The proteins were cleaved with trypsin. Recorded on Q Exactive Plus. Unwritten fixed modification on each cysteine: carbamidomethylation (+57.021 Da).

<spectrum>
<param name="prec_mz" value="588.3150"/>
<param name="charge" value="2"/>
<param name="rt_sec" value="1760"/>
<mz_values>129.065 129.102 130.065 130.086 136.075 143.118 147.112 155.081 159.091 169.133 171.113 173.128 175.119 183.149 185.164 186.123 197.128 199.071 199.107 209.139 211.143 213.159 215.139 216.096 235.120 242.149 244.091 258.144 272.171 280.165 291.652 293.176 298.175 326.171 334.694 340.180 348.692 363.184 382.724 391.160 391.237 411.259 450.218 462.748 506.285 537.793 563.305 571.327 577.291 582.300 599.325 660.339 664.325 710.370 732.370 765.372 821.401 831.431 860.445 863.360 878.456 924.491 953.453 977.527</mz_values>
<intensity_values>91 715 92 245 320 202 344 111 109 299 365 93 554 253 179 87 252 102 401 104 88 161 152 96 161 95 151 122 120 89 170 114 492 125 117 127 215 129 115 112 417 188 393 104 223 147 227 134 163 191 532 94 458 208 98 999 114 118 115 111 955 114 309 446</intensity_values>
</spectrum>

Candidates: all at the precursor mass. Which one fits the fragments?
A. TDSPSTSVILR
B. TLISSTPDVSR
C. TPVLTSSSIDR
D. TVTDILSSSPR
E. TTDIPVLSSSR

C; TPVLTSSSIDR.

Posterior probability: 99%
Peak labels:
- y1, 175.119
- y5, 577.291
- y6, 664.325
- y7, 765.372
- y8, 878.456
- y9, 977.527
- y10^2, 537.793
- b2, 199.107
- b3, 298.175
- b4, 411.259
- y8-18, 860.445
- b3-18, 280.165
- a2, 171.113